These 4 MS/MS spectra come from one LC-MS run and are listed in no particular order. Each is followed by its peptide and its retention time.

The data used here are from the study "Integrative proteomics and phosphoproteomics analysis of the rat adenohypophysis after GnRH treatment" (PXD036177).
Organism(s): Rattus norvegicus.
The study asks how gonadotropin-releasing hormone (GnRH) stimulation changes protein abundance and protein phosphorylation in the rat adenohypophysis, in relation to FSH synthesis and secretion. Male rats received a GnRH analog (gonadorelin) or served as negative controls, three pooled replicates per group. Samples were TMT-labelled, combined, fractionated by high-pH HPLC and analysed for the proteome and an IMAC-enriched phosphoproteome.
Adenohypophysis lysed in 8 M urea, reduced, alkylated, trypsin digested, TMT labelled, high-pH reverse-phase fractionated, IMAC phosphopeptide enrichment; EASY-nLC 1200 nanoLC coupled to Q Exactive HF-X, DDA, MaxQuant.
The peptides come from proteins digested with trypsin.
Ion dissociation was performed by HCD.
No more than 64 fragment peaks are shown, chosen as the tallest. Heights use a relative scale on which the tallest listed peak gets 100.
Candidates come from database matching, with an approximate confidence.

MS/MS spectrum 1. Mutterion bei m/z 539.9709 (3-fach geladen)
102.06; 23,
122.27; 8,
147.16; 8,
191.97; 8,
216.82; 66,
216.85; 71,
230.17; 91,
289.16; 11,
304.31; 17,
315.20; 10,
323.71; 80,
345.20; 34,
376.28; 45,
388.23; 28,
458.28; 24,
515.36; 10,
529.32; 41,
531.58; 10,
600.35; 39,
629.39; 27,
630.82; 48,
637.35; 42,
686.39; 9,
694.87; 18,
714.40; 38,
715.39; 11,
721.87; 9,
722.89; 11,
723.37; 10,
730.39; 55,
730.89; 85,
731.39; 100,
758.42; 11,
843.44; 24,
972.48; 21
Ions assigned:
mz,ion
230.17,whole tag
323.71,y3++
376.28,y1+
637.35,y9++
529.32,b3+
600.35,b4+
714.40,b5+
345.20,b1+
388.23,y4++
629.39,y3-NH3+
843.44,b6+
458.28,b2+
102.06,imm E
972.48,b7+
315.20,y3-NH3++
515.36,y2-NH3+
Leading candidate: [TMT6plex]-DIAANEENRK[TMT6plex]
Reliability: 99%
RT: 16.2 min

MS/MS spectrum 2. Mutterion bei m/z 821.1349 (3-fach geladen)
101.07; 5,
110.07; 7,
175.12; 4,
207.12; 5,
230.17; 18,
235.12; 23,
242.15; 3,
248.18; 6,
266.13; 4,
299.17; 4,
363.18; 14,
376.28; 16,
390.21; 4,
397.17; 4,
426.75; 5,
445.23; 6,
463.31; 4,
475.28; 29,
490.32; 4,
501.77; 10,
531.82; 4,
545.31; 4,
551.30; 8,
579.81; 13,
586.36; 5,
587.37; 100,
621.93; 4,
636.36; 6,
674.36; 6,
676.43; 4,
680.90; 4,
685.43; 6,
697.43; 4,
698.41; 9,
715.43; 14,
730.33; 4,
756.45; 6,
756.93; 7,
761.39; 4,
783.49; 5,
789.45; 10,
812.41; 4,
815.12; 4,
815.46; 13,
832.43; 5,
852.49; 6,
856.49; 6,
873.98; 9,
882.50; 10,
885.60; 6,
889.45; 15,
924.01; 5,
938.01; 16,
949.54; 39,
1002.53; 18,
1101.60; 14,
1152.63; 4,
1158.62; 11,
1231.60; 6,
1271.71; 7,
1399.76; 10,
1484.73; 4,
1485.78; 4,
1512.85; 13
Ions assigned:
mz,ion
587.37,y4+
949.54,y7+
475.28,y7++
235.12,internal PH
230.17,whole tag
1002.53,b8+
376.28,y1+
938.01,b16++
889.45,b7+
363.18,internal PHQ
715.43,y5+
1101.60,b9+
1512.85,b13+
815.46,parent-NH3+++
1158.62,b10+
1399.76,b12+
873.98,b15++
698.41,y5-NH3+
1271.71,b11+
110.07,imm H
852.49,y6+
674.36,b4+
207.12,internal PH-CO
426.75,y6++
101.07,imm Q
832.43,b6+
299.17,internal GLQ
490.32,y3+
531.82,y8++
545.31,b3+
266.13,internal HQ
815.12,parent-H2O+++
680.90,y11++
761.39,b5+
242.15,internal LQ
Leading candidate: [TMT6plex]-SVEESAGLVGLQLPHQPGGK[TMT6plex]
Reliability: 99%
RT: 43.9 min

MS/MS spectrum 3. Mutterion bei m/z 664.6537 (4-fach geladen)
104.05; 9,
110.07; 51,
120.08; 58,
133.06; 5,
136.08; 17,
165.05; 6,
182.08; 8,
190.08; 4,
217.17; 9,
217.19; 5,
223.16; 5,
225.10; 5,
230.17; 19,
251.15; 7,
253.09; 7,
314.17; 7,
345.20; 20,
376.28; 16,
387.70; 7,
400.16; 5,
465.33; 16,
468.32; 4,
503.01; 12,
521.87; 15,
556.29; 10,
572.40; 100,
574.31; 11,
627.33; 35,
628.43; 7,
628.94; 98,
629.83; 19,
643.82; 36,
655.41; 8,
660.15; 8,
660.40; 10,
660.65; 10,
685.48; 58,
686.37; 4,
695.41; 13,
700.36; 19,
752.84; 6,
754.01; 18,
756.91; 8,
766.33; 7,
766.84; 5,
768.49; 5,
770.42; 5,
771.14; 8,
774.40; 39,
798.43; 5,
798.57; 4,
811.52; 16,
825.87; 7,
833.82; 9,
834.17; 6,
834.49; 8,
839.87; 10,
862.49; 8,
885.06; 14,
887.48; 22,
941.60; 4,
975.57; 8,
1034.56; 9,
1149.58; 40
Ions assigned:
mz,ion
572.40,y3+
628.94,y7++
685.48,y8++
120.08,imm F
110.07,imm H
1149.58,b8+
774.40,b5+
643.82,b9++
627.33,b4+
887.48,b6+
345.20,b1+
700.36,b10++
230.17,whole tag
754.01,y9++
376.28,y1+
465.33,y4++
811.52,y10++
521.87,y5++
885.06,y11++
695.41,b14+++
503.01,y9+++
660.65,parent-NH3++++ iso1
556.29,b3+
660.40,parent-NH3++++
1034.56,b7+
660.15,parent-H2O++++
756.91,b11++
771.14,y16+++
253.09,internal DH
251.15,internal HL
798.43,b12-H2O++
225.10,internal DH-CO
400.16,internal FDH
223.16,internal HL-CO
941.60,y12++
Leading candidate: [TMT6plex]-DPNAFLFDHLLTLK[TMT6plex]PVK[TMT6plex]
Reliability: 99%
RT: 50.5 min

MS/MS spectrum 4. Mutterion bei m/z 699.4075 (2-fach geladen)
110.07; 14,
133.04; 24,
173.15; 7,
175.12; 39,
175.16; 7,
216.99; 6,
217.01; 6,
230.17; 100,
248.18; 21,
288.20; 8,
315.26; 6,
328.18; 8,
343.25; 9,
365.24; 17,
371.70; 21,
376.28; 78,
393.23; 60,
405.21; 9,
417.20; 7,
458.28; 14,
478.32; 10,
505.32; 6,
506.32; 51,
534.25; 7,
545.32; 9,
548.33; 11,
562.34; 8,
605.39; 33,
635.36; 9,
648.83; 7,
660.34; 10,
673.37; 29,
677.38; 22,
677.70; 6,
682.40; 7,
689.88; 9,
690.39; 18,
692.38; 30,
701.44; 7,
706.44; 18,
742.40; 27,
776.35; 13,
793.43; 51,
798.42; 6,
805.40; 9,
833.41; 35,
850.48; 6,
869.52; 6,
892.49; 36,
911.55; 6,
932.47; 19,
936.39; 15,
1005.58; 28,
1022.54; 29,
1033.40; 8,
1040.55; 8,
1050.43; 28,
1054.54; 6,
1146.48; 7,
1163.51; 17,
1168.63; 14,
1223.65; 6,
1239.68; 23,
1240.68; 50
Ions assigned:
mz,ion
230.17,whole tag
376.28,y1+
393.23,b1+
793.43,y6+
506.32,b2+
892.49,y7+
605.39,b3+
692.38,y5+
1022.54,b8+
1005.58,y8+
706.44,b4+
365.24,a1+
548.33,y3+
478.32,a2+
635.36,y4+
850.48,b6+
Leading candidate: [TMT6plex]-YIVTGSGDK[TMT6plex]
Reliability: 99%
Likely also present: [TMT6plex]-LDSQC[Carbamidomethyl]VLNC[Carbamidomethyl]NQETER, charge 3, m/z 699.00; its peaks: y1+ 175.12, y3+ 405.21, b2+ 458.28, y4+ 534.25, b3+ 545.32, b4+ 673.37, y6+ 776.35, b5+ 833.41, b6+ 932.47, y7+ 936.39, y8+ 1050.43, y9+ 1163.51
RT: 28.4 min